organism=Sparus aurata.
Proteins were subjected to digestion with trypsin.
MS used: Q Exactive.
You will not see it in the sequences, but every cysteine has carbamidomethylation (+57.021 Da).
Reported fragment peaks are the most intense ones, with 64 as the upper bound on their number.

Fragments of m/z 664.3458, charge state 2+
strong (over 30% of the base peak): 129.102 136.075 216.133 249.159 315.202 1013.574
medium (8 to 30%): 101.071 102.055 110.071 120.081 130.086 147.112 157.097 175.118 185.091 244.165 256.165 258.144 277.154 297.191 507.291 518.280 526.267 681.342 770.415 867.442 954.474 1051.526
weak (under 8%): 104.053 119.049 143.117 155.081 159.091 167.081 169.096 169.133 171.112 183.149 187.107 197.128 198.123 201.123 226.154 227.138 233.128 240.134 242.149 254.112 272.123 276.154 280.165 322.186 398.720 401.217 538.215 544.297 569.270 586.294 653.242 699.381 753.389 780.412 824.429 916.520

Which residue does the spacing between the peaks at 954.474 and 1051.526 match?
The residue mass of proline (P) is 97.053, which matches the gap of 97.052.

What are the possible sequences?
YLPSSVYLEEK
Assignment confidence: 0.99

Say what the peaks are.
y1+ (147.11) | y2+ (276.15) | y4+ (518.28) | y5+ (681.34) | y6+ (780.41) | y7+ (867.44) | y8+ (954.47) | y9+ (1051.53) | y9++ (526.27) | b2+ (277.15) | y1-H2O+ (129.10) | y1-NH3+ (130.09) | y2-H2O+ (258.14) | a2+ (249.16) | int PSS-H2O (254.11) | int PSS (272.12) | imm. E (102.06) | imm. Y (136.08)

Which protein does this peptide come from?
Coronin (CORO7, A0A671Y994), residues 881 to 891.

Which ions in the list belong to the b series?
b2.

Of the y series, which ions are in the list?
y1, y2, y4, y5, y6, y7, y8 and y9.

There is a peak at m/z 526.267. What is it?
m/z 526.267 is due to y9++, that is, the last 9 residues (PSSVYLEEK), charge 2+.